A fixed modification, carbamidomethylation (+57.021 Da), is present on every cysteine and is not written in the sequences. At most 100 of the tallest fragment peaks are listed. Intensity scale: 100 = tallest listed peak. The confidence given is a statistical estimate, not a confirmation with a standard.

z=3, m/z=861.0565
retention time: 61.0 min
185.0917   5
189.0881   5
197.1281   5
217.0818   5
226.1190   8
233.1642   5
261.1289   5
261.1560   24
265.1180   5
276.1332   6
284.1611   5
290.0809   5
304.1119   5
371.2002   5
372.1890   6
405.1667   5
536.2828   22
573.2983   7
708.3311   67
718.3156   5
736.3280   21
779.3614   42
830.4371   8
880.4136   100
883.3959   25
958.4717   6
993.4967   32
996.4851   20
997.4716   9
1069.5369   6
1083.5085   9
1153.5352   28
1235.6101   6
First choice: NK(gg)DTYFLSSEECITAGDFQNK (0.99)
Mods: a diglycine remnant of ubiquitin on K2; Calculated mass: 2580.1438 Da; Precursor mass error: +1.5 ppm; Matched intensity: 83%; Bond coverage: 11 of 20; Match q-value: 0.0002; Source protein: Nuclear protein localization protein 4 homolog (Nploc4, P60670); Protein positions: 330-350; Neutral mass: 2580.148 Da; Stretches of unproven order: N1-Y5, S9-E11, G16-D17, F18-Q19, N20-K21
Matched peaks: 261.1560 y2 | 536.2828 y4 | 708.3311 y6 | 779.3614 y7 | 880.4136 y8 | 993.4967 y9 | 1153.5352 y10 | 736.3280 b5 | 883.3959 b6 | 996.4851 b7 | 1083.5085 b8 | 372.1890 y3-NH3 | 718.3156 b5-H2O | 189.0881 internal-DT-CO | 217.0818 internal-DT | 265.1180 internal-TY | 276.1332 internal-FQ | 290.0809 internal-EC | 304.1119 internal-SSE

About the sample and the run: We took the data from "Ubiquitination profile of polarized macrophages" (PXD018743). Sample: Mus musculus. Experimental condition: material: macrophages; treatment: interleukin-4; extract: K-ε-GG ubiquitin remnant peptide enrichment. Proteolysis was carried out with trypsin. Acquisition: HCD on Q Exactive.